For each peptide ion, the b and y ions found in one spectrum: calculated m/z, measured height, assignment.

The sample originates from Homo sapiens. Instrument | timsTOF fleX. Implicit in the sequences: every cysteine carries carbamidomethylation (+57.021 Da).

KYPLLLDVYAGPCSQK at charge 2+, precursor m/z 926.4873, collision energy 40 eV
292.166 68 b2+
619.287 79 y5+
676.308 83 y6+
728.471 73 b6+
747.345 24 y7+
843.497 100 b7+
910.409 53 y8+
942.566 23 b8+
1009.477 80 y9+
1105.629 51 b9+
1124.504 50 y10+
1237.588 73 y11+
1350.672 11 y12+
1560.809 26 y14+

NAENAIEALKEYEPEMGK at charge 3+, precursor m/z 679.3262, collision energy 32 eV
315.130 33 b3+
429.173 44 b4+
464.217 32 y4+
500.210 36 b5+
561.270 59 y5+
647.821 32 y11++
690.313 31 y6+
712.342 66 y12++
768.884 39 y13++
804.403 23 y14++
813.374 15 b8+
853.376 9 y7+
861.424 40 y15++
916.922 31 b16++
925.946 100 y16++
926.458 29 b9+
945.433 26 b17++
961.464 34 y17++
982.419 22 y8+
1054.553 19 b10+
1110.514 10 y9+

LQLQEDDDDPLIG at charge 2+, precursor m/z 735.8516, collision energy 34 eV
242.150 48 b2+
355.234 8 b3+
399.260 60 y4+
483.293 53 b4+
612.335 55 b5+
727.362 84 b6+
842.389 44 b7+
957.416 37 b8+
988.411 44 y9+
1072.443 95 b9+
1169.496 31 b10+
1282.580 100 b11+

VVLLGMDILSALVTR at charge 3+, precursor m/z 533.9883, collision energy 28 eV
312.228 29 b3+
375.235 34 y3+
425.312 30 b4+
482.334 24 b5+
488.319 40 y4+
559.356 64 y5+
613.374 48 b6+
646.388 100 y6+
728.401 31 b7+
759.472 38 y7+
841.485 33 b8+
872.556 25 y8+
987.583 42 y9+
1175.645 15 y11+